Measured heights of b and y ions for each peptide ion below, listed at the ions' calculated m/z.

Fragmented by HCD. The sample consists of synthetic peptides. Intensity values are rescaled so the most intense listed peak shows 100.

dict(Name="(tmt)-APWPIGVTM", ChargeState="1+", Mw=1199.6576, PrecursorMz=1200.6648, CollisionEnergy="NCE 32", Mz=[251.106,301.207,398.260,584.339,617.333,681.392,794.476,803.412,851.498,900.465,950.566,1051.614], intensity=[8,50,18,100,66,6,33,11,37,34,32,13], ion=["y2","b1","b2","b3","y6","b4","b5","y7","b6","y8","b7","b8"])

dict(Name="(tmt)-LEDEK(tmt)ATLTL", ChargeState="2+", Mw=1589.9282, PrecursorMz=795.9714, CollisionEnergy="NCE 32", Mz=[233.150,343.254,472.297,537.316,572.834,587.324,623.358,679.900,730.424,875.576,1004.619,1073.624,1119.646,1144.661,1248.688,1358.793], intensity=[6,16,14,16,25,48,66,100,83,9,25,2,8,2,11,2], ion=["y2","b1","b2","b5++","b6++","b3","b7++","b8++","b9++","y6","y7","b5","y8","b6","y9","b8"])

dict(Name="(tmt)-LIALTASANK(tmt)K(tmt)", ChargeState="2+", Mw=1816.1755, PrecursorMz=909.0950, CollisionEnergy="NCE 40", Mz=[343.254,376.276,456.338,503.326,527.375,589.369,640.460,645.911,681.429,733.534,737.971,741.507,812.544,847.577,899.576,918.614,1005.646,1076.683,1084.656,1177.730,1290.815,1361.852,1474.936], intensity=[100,20,56,2,61,2,23,2,2,11,2,12,6,12,5,8,10,9,1,10,5,6,3], ion=["b1","y1","b2","y5++","b3","y7++","b4","y8++","y9++","y2","y10++","b5","b6","y3","b7","y4","y5","y6","b9","y7","y8","y9","y10"])

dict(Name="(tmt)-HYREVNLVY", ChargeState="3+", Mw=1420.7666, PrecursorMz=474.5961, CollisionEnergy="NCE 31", Mz=[182.081,281.150,367.229,408.222,457.756,514.777,571.319,620.854,914.505,1028.547,1141.632], intensity=[22,1,1,2,4,100,42,7,1,12,3], ion=["y1","y2","b1","b4++","b5++","b6++","b7++","b8++","b5","b6","b7"])

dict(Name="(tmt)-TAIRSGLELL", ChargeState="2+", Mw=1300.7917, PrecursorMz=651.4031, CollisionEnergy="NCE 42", Mz=[132.102,245.186,331.218,379.740,402.255,408.250,464.793,529.314,585.856,787.467,815.494,928.578,971.588,1057.620], intensity=[24,26,32,6,49,12,15,100,13,8,3,4,17,9], ion=["y1","y2","b1","b5++","b2","b6++","b7++","b8++","b9++","y7","b6","b7","y9","b8"])

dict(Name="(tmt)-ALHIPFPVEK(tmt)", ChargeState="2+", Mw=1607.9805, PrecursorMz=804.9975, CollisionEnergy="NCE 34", Mz=[301.207,376.276,414.291,505.318,551.350,604.387,664.434,701.440,761.487,848.508,908.556,945.561,1058.645,1195.704,1308.788], intensity=[23,18,38,12,100,1,60,42,1,6,3,81,8,3,1], ion=["b1","y1","b2","y2","b3","y3","b4","y4","b5","y5","b6","y6","y7","y8","y9"])

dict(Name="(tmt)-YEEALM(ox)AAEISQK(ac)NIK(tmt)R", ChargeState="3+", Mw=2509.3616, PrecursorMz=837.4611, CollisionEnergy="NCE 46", Mz=[175.119,393.234,522.276,529.338,532.377,572.854,629.396,651.319,722.356,729.435,759.504,764.954,835.440,929.609,1144.700,1257.784,1386.827,1457.864], intensity=[53,42,57,6,6,8,7,86,100,6,6,5,52,5,17,8,5,4], ion=["y1","b1","b2","y6++","y2","y7++","y8++","b3","b4","y10++","y4","y11++","b5","y5","y7","y8","y9","y10"])

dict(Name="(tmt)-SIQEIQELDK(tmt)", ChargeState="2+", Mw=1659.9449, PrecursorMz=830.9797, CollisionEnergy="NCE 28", Mz=[317.202,376.276,430.286,491.303,558.345,604.387,687.387,733.429,800.472,861.488,928.530,974.572,1057.573,1103.615,1170.657,1231.673,1285.684,1344.757], intensity=[17,100,20,17,16,21,33,19,27,25,12,18,14,11,11,14,42,4], ion=["b1","y1","b2","y2","b3","y3","b4","y4","b5","y5","b6","y6","b7","y7","b8","y8","b9","y9"])

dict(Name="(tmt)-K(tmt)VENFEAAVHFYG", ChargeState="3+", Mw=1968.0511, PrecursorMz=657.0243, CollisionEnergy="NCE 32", Mz=[239.103,294.218,343.752,386.171,408.273,465.295,523.230,538.829,603.350,638.869,674.387,723.922,792.451,1347.767,1446.836], intensity=[5,1,1,3,4,3,5,4,16,37,100,58,3,1,1], ion=["y2","b1++","b2++","y3","b3++","b4++","y4","b5++","b6++","b7++","b8++","b9++","b10++","b8","b9"])

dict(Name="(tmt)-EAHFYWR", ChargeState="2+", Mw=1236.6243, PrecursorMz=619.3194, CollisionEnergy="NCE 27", Mz=[175.119,357.692,359.213,361.198,430.250,439.224,524.262,532.264,567.309,671.330,714.377,808.389,877.441,879.426,1063.520], intensity=[100,32,53,13,35,47,15,25,48,20,43,31,51,38,29], ion=["y1","b4++","b1","y2","b2","b5++","y3","b6++","b3","y4","b4","y5","b5","y6","b6"])

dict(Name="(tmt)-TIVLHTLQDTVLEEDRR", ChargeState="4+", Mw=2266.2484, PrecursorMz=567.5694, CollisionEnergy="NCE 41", Mz=[166.114,175.119,223.627,288.148,331.218,397.260,409.212,444.302,447.784,458.746,509.270,543.370,566.783,568.355,575.290,625.869,630.813,656.454,687.355,704.332,737.878,806.408,1017.532], intensity=[29,39,7,6,49,13,7,66,16,5,32,100,10,10,6,8,11,73,20,3,18,5,2], ion=["y2++","y1","y3++","y4++","b1","b5++","y6++","b2","b6++","y7++","y8++","b3","y9++","b8++","y4","b9++","y10++","b4","y11++","y5","y12++","y13++","y8"])

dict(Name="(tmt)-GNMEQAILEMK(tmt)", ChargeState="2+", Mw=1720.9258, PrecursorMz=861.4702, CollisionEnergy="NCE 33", Mz=[287.192,376.276,401.235,507.316,532.275,636.359,661.318,749.443,789.376,860.413,933.564,973.497,1061.623,1086.582,1190.665,1215.624,1321.706,1346.665], intensity=[19,100,33,92,30,61,64,75,53,87,38,83,28,41,15,46,8,13], ion=["b1","y1","b2","y2","b3","y3","b4","y4","b5","b6","y6","b7","y7","b8","y8","b9","y9","b10"])